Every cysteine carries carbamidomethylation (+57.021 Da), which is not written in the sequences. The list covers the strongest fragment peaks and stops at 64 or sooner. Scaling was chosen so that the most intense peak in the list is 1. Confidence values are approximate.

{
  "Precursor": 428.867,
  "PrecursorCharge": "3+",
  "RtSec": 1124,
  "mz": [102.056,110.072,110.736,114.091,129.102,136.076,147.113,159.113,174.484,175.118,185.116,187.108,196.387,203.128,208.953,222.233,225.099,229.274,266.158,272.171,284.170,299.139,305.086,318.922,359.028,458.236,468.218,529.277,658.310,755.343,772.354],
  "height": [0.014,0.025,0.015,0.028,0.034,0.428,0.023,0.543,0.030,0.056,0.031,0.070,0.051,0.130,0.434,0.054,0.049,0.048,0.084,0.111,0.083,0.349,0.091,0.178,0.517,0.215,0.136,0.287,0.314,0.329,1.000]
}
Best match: SVYYNEASSHK (0.99)
Calculated monoisotopic mass: 1283.5782 Da
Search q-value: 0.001
Termini: one end was not made by the enzyme
Order not shown by the fragments: S1-V2
Peak assignments: 102.06 is E immonium; 110.07 is H immonium; 129.10 is y1-H2O; 136.08 is Y immonium; 147.11 is y1; 159.11 is a2; 187.11 is b2; 225.10 is int(SH); 284.17 is y2; 458.24 is y4; 468.22 is y8^2; 529.28 is y5; 658.31 is y6; 755.34 is y7-NH3; 772.35 is y7

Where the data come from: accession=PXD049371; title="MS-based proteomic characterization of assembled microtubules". This one is from Bos taurus. Experimental condition: material: purified brain tubulin; treatment: none (purified tubulin). The digestion used trypsin. The mass spectrometer used for acquisition was Q Exactive HF.